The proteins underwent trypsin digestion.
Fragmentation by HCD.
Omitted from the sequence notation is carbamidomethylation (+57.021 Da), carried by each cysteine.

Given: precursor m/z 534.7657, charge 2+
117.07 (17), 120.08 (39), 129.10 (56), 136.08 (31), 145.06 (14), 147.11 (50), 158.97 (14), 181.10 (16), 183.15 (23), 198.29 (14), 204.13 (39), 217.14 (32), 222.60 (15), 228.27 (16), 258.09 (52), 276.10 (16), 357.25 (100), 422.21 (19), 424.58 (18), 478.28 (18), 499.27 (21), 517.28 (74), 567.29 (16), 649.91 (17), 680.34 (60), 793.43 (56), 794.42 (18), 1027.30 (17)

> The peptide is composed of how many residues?
Peptide length = 9 residues.

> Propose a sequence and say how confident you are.
GSMLYCPIK
Match confidence: 0.99
Also possible: none in contention

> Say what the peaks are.
357.25 is y3, 517.28 is y4, 680.34 is y5, 129.10 is y1-18, 793.43 is y6, 258.09 is b3-18, 147.11 is y1, 136.08 is imm Y, 499.27 is y4-18, 117.07 is a2, 276.10 is b3, 145.06 is b2